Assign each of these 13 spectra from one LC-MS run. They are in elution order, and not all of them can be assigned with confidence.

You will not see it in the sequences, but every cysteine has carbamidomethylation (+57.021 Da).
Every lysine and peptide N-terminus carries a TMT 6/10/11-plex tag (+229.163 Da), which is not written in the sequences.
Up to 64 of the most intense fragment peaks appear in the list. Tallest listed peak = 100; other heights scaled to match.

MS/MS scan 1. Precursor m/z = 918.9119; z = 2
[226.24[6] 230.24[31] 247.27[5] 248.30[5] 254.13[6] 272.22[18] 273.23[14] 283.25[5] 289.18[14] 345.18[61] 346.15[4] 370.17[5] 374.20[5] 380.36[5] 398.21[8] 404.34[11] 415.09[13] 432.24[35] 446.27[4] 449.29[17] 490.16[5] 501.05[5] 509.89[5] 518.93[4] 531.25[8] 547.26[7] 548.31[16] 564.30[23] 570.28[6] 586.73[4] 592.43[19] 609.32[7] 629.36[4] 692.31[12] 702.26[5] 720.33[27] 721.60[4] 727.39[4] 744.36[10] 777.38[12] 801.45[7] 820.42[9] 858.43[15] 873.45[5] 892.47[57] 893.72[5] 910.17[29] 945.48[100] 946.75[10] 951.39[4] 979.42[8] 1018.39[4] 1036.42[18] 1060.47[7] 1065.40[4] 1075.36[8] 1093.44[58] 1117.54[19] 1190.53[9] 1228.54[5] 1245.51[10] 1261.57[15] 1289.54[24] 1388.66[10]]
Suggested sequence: DSCQGDSGGPVVCNR 99%
Peak assignments: y2-NH3 at 272.22 | y2 at 289.18 | b1 at 345.18 | a2 at 404.34 | b2 at 432.24 | y3 at 449.29 | y4-NH3 at 531.25 | y4 at 548.31 | a3 at 564.30 | b3 at 592.43 | y5-H2O at 629.36 | a4 at 692.31 | b4-H2O at 702.26 | b4 at 720.33 | y6-NH3 at 727.39 | y6 at 744.36 | b5 at 777.38 | y7 at 801.45 | y8 at 858.43 | b6 at 892.47 | prec-H2O++ at 910.17 | y9 at 945.48 | a7 at 951.39 | b7 at 979.42 | b8-H2O at 1018.39 | b8 at 1036.42 | y10 at 1060.47 | a9 at 1065.40 | b9-H2O at 1075.36 | b9 at 1093.44 | y11 at 1117.54 | b10 at 1190.53 | y12-NH3 at 1228.54 | y12 at 1245.51 | a11 at 1261.57 | b11 at 1289.54 | b12 at 1388.66

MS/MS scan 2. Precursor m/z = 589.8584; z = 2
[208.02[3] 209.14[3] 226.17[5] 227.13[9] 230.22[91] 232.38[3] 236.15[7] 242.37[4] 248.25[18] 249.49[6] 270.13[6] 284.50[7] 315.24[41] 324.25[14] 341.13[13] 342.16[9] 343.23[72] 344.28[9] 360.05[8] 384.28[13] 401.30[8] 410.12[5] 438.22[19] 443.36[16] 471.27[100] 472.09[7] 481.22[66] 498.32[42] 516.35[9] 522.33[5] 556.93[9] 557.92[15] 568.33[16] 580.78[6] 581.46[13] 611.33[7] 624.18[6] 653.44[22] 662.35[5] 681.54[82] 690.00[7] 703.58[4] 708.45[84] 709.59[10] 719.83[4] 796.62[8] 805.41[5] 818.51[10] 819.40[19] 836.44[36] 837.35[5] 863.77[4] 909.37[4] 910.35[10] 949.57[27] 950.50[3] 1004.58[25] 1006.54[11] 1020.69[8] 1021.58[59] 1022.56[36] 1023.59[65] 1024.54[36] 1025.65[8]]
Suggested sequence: LQPLPPER 99%
Peak assignments: a1 at 315.24 | b1 at 343.23 | y3 at 401.30 | a2 at 443.36 | b2 at 471.27 | b2 iso1 at 472.09 | y4-NH3 at 481.22 | y4 at 498.32 | b3 at 568.33 | y5 at 611.33 | a4 at 653.44 | b4 at 681.54 | y6 at 708.45 | y6 iso1 at 709.59 | y7-H2O at 818.51 | y7-NH3 at 819.40 | y7 at 836.44 | y7 iso1 at 837.35 | b7 at 1004.58

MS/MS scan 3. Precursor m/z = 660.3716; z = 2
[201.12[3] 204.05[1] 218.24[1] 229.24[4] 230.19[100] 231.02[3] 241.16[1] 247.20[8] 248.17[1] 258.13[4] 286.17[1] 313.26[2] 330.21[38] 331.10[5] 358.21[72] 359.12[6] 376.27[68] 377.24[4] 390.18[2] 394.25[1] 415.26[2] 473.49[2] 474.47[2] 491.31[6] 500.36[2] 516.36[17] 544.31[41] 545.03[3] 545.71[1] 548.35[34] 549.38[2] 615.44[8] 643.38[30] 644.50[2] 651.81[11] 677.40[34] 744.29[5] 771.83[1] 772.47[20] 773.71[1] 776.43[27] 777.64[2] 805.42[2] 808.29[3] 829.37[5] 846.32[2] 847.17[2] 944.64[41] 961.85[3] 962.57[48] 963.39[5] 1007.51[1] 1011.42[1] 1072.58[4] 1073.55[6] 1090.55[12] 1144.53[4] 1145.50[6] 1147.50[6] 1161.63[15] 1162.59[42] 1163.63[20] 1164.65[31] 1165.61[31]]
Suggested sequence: QWVEGDK 99%
Peak assignments: a1 at 330.21 | b1 at 358.21 | b1 iso1 at 359.12 | y1 at 376.27 | y1 iso1 at 377.24 | y2 at 491.31 | a2 at 516.36 | b2 at 544.31 | y3 at 548.35 | y3 iso1 at 549.38 | a3 at 615.44 | b3 at 643.38 | b3 iso1 at 644.50 | y4 at 677.40 | b4 at 772.47 | y5 at 776.43 | b5 at 829.37 | y6 at 962.57 | y6 iso1 at 963.39

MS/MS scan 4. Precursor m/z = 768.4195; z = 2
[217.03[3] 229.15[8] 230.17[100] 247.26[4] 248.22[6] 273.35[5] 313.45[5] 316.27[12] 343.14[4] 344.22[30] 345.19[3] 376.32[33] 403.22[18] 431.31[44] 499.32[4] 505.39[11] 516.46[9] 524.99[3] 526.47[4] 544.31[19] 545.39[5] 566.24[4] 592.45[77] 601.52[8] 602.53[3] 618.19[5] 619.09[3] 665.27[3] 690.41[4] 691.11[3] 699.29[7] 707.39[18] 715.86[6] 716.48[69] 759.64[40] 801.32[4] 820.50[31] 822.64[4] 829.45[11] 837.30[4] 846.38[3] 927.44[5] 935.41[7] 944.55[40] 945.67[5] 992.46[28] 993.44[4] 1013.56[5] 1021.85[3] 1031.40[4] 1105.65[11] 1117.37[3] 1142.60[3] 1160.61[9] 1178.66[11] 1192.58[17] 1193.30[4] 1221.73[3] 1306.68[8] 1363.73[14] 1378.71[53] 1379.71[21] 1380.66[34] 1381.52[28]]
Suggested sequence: NSIGDIDSEK 99%
Peak assignments: a1 at 316.27 | b1 at 344.22 | y1 at 376.32 | a2 at 403.22 | b2 at 431.31 | y2 at 505.39 | a3 at 516.46 | b3-H2O at 526.47 | b3 at 544.31 | b3 iso1 at 545.39 | y3 at 592.45 | b4 at 601.52 | b4 iso1 at 602.53 | y4-NH3 at 690.41 | b5-NH3 at 699.29 | y4 at 707.39 | b5 at 716.48 | prec-H2O++ at 759.64 | y5 at 820.50 | b6 at 829.45 | b7-NH3 at 927.44 | y6 at 935.41 | b7 at 944.55 | b7 iso1 at 945.67 | y7 at 992.46 | y7 iso1 at 993.44 | b8-H2O at 1013.56 | y8 at 1105.65 | b9-H2O at 1142.60 | b9 at 1160.61 | y9 at 1192.58

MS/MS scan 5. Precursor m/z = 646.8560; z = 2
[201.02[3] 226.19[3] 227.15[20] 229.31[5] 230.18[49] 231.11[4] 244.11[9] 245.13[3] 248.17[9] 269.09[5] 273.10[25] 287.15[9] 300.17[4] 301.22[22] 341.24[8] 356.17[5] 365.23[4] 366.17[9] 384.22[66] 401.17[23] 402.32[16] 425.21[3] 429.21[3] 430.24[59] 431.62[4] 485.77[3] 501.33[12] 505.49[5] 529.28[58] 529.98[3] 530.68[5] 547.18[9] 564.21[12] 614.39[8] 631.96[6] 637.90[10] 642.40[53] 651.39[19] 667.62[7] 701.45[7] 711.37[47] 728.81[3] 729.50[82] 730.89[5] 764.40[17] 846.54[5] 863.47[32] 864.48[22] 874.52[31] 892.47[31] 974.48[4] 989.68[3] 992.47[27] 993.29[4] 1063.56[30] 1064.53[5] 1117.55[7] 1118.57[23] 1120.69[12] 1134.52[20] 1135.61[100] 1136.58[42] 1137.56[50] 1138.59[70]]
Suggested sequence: AEVLSYPER 99%
Peak assignments: a1 at 273.10 | y2-NH3 at 287.15 | b1 at 301.22 | y3-NH3 at 384.22 | y3 at 401.17 | b2 at 430.24 | a3 at 501.33 | b3 at 529.28 | y4-NH3 at 547.18 | y4 at 564.21 | a4 at 614.39 | prec-H2O++ at 637.90 | b4 at 642.40 | y5 at 651.39 | a5 at 701.45 | b5 at 729.50 | y6 at 764.40 | y7 at 863.47 | y7 iso1 at 864.48 | b6-H2O at 874.52 | b6 at 892.47 | y8-H2O at 974.48 | b7 at 989.68 | y8 at 992.47 | y8 iso1 at 993.29 | b8 at 1118.57

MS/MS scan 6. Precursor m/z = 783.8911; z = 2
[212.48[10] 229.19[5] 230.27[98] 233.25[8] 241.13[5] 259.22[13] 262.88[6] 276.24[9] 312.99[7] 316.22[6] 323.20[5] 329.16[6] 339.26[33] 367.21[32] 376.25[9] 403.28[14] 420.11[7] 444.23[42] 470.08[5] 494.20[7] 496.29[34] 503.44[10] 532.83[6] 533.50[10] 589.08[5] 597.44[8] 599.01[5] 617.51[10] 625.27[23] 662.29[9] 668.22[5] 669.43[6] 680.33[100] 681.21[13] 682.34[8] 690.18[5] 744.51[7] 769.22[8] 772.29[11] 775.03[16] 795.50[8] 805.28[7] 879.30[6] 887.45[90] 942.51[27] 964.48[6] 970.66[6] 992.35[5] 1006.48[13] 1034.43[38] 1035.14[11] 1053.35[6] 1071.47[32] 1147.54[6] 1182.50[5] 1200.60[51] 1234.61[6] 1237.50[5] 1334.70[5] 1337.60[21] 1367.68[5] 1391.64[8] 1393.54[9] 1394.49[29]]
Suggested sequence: HEEFDFISGTR 99%
Peak assignments: y2 at 276.24 | y3-NH3 at 316.22 | a1 at 339.26 | b1 at 367.21 | y4 at 420.11 | b5++ at 444.23 | b2 at 496.29 | a3 at 597.44 | b3 at 625.27 | y6-H2O at 662.29 | y6 at 680.33 | y6 iso1 at 681.21 | a4 at 744.51 | b4 at 772.29 | prec-H2O++ at 775.03 | y7 at 795.50 | b5 at 887.45 | y8 at 942.51 | a6 at 1006.48 | b6 at 1034.43 | y9 at 1071.47 | b7 at 1147.54 | y10-H2O at 1182.50 | y10 at 1200.60 | b8 at 1234.61

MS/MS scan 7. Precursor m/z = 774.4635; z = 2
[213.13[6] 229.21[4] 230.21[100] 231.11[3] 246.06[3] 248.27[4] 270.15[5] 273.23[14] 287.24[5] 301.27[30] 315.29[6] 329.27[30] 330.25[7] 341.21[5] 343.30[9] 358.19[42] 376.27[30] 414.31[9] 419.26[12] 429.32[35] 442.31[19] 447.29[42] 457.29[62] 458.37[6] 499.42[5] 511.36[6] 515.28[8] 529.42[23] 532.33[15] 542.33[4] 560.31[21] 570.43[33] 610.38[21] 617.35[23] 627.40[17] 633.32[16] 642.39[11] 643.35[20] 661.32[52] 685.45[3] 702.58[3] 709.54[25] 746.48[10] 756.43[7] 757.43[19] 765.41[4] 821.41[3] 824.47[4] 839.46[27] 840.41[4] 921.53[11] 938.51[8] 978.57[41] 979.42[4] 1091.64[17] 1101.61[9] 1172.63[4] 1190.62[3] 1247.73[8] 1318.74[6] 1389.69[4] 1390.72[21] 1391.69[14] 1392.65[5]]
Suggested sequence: AGVIGPDVYAK 99%
Peak assignments: a1 at 273.23 | b1 at 301.27 | b2-NH3 at 341.21 | b2 at 358.19 | y1 at 376.27 | a3 at 429.32 | y2 at 447.29 | b3 at 457.29 | b3 iso1 at 458.37 | a4 at 542.33 | b4 at 570.43 | y3 at 610.38 | b5 at 627.40 | y4 at 709.54 | prec-H2O++ at 765.41 | b7-H2O at 821.41 | y5 at 824.47 | b7 at 839.46 | b7 iso1 at 840.41 | y6 at 921.53 | b8 at 938.51 | y7 at 978.57 | y7 iso1 at 979.42 | y8 at 1091.64 | b9 at 1101.61 | b10 at 1172.63 | y9 at 1190.62 | y10 at 1247.73

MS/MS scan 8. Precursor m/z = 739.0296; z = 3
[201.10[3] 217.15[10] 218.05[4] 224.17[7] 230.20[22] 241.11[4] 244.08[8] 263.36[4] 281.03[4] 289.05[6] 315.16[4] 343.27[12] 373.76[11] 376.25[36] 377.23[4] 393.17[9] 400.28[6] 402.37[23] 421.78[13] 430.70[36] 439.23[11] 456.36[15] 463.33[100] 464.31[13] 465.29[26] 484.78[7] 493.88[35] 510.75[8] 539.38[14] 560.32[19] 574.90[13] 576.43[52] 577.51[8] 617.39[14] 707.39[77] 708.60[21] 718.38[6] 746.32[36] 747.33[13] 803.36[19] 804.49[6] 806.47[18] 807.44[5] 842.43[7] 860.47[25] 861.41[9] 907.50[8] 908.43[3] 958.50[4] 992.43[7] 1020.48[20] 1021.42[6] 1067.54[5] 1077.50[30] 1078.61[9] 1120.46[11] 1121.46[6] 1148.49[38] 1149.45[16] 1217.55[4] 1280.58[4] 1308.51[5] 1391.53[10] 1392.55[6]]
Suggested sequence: LGCGEGGCGACTVMISK 99%
Peak assignments: b1 at 343.27 | b5++ at 373.76 | y1 at 376.25 | y1 iso1 at 377.23 | b2 at 400.28 | b6++ at 402.37 | b7++ at 430.70 | y2 at 463.33 | y2 iso1 at 464.31 | b8++ at 510.75 | b9++ at 539.38 | b3 at 560.32 | b10++ at 574.90 | y3 at 576.43 | y3 iso1 at 577.51 | b4 at 617.39 | y4 at 707.39 | a5 at 718.38 | b5 at 746.32 | b5 iso1 at 747.33 | b6 at 803.36 | b6 iso1 at 804.49 | y5 at 806.47 | y5 iso1 at 807.44 | b7-H2O at 842.43 | b7 at 860.47 | b7 iso1 at 861.41 | y6 at 907.50 | b8 at 1020.48 | b8 iso1 at 1021.42 | y7 at 1067.54 | b9 at 1077.50 | b9 iso1 at 1078.61 | b10 at 1148.49 | b10 iso1 at 1149.45 | b11 at 1308.51 | b12-H2O at 1391.53 | b12-H2O iso1 at 1392.55

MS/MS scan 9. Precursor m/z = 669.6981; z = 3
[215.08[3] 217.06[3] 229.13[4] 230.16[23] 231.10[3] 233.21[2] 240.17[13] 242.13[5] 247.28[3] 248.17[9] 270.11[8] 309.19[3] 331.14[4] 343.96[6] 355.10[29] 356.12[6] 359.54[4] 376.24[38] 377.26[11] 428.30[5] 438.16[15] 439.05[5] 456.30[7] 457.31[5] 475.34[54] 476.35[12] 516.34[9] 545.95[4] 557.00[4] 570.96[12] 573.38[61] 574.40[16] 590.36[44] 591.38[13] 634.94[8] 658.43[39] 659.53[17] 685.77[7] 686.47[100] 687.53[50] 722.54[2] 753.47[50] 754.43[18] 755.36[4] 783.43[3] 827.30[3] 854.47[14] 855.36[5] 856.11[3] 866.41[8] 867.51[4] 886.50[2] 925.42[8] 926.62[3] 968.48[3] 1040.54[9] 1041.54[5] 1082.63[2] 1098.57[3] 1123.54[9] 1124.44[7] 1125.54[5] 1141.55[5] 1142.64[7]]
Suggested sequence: DGNGIPAADTLYDVK 99%
Peak assignments: y1 at 376.24 | y1 iso1 at 377.26 | y2 at 475.34 | y2 iso1 at 476.35 | b3 at 516.34 | b4 at 573.38 | b4 iso1 at 574.40 | y3 at 590.36 | y3 iso1 at 591.38 | a5 at 658.43 | b5 at 686.47 | b5 iso1 at 687.53 | y4 at 753.47 | y4 iso1 at 754.43 | b6 at 783.43 | b7 at 854.47 | b7 iso1 at 855.36 | y5 at 866.41 | y5 iso1 at 867.51 | b8 at 925.42 | b9 at 1040.54 | b9 iso1 at 1041.54 | y7 at 1082.63 | b10-H2O at 1123.54 | b10-H2O iso1 at 1124.44 | b10 at 1141.55

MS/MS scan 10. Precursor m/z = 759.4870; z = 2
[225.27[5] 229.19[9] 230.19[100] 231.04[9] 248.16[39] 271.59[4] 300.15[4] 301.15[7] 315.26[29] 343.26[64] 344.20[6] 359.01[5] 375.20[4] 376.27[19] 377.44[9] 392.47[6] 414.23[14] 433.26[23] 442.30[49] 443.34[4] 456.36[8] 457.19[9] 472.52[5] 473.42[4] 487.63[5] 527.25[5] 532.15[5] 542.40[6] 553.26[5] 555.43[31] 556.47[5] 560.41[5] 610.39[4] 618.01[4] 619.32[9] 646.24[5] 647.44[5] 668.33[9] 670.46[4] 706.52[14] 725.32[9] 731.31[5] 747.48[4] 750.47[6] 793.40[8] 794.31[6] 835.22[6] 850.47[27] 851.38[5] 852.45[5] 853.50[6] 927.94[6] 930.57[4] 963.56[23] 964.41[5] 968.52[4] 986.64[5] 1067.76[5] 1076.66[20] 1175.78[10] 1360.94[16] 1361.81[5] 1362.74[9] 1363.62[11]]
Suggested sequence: LVLLGSSSVGK 99%
Peak assignments: a1 at 315.26 | b1 at 343.26 | y1 at 376.27 | a2 at 414.23 | y2 at 433.26 | b2 at 442.30 | b2 iso1 at 443.34 | b3 at 555.43 | b3 iso1 at 556.47 | y4 at 619.32 | b4 at 668.33 | y5 at 706.52 | prec-H2O++ at 750.47 | y6 at 793.40 | y7 at 850.47 | y7 iso1 at 851.38 | y8 at 963.56 | y8 iso1 at 964.41 | b8-H2O at 968.52 | b8 at 986.64 | b9-H2O at 1067.76 | y9 at 1076.66 | y10 at 1175.78

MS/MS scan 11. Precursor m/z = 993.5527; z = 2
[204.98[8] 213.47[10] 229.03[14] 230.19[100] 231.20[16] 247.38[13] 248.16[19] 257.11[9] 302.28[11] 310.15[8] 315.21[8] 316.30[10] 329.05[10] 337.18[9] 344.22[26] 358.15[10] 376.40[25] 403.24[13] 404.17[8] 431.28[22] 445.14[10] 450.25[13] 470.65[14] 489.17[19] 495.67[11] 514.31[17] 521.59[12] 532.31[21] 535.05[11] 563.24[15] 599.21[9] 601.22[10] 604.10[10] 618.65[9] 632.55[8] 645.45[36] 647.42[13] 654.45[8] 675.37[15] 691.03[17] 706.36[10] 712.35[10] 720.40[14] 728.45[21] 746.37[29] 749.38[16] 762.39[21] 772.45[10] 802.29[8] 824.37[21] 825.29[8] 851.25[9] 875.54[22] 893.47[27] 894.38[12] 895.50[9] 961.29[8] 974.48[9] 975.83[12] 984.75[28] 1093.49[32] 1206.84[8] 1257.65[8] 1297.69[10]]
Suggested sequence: NSTLTFVTMSGELK 99%
Peak assignments: b1 at 344.22 | y1-H2O at 358.15 | y1 at 376.40 | a2 at 403.24 | b2 at 431.28 | b3-H2O at 514.31 | b3 at 532.31 | b4 at 645.45 | y4 at 675.37 | b5 at 746.37 | y5 at 762.39 | b6-H2O or y6-H2O at 875.54 | b6 or y6 at 893.47 | b7-H2O at 974.48 | prec-H2O++ at 984.75 | y8 at 1093.49

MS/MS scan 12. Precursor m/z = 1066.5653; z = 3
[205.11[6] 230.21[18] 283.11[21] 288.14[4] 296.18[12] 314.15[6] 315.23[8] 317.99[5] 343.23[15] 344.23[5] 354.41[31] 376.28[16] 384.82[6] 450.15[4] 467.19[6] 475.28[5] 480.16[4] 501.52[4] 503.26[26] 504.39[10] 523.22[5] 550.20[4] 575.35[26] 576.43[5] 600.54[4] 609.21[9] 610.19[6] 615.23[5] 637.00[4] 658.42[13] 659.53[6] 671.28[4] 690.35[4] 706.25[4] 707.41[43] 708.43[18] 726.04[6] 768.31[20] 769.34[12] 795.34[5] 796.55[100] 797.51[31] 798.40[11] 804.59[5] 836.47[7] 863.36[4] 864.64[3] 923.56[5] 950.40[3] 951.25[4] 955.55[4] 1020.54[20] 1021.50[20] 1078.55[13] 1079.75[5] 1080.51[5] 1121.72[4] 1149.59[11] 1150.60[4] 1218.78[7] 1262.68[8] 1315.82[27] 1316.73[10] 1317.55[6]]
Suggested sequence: LCPPVPGQALMGM[+15.9949]VVSPPTPSEPSFK 80% / LCPPVPGQALM[+15.9949]GMVVSPPTPSEPSFK 20%
Peak assignments (first sequence): a1 at 315.23 | b1 at 343.23 | y4++ at 354.41 | y1 at 376.28 | a2 at 475.28 | b2 at 503.26 | b2 iso1 at 504.39 | y2 at 523.22 | b9++ at 575.35 | y10++ at 658.42 | y4-NH3 at 690.35 | y4 at 707.41 | y4 iso1 at 708.43 | b5 at 796.55 | b5 iso1 at 797.51 | y5 at 836.47 | y6 at 923.56 | b7 at 950.40 | y7 at 1020.54 | b8 at 1078.55 | b9 at 1149.59 | b9 iso1 at 1150.60 | y9 at 1218.78 | b10 at 1262.68 | y10 at 1315.82 | y10 iso1 at 1316.73

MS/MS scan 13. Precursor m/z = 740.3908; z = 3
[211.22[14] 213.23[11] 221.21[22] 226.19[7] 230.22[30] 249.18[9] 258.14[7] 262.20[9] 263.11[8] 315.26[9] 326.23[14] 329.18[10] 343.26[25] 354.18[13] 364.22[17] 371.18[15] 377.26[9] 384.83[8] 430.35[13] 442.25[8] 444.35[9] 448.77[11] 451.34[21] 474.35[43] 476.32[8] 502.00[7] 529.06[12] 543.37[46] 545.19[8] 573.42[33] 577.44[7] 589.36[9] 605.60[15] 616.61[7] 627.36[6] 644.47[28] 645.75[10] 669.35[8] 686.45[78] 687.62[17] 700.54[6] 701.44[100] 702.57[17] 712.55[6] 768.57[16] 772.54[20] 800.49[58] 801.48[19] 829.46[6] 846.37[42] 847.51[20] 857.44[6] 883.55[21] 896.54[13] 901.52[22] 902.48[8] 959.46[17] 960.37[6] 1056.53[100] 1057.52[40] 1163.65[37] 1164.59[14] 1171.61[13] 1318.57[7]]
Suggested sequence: ITEAGVTFDPLCPDLVSR 99%
Peak assignments: y2 at 262.20 | a1 at 315.26 | b1 at 343.26 | b2 at 444.35 | y4 at 474.35 | y9++ at 529.06 | b3 or b9-H2O++ at 573.42 | y10-H2O++ at 577.44 | y5 at 589.36 | b4-NH3 at 627.36 | b4 at 644.47 | y6-NH3 at 669.35 | y6 at 686.45 | b5 at 701.44 | b5 iso1 at 702.57 | a6 at 772.54 | b6 at 800.49 | b6 iso1 at 801.48 | y7-NH3 at 829.46 | y7 at 846.37 | y7 iso1 at 847.51 | b7-H2O at 883.55 | b7 at 901.52 | b7 iso1 at 902.48 | y8 at 959.46 | y8 iso1 at 960.37 | y9 at 1056.53 | y9 iso1 at 1057.52 | b9 at 1163.65 | b9 iso1 at 1164.59 | y10 at 1171.61 | y11 at 1318.57

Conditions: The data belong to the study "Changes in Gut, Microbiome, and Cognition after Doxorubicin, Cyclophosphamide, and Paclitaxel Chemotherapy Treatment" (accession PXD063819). Organism(s): Mus musculus. The digestion used trypsin. Acquisition was done on Orbitrap Eclipse. Fragment tolerance: 0.5 m/z.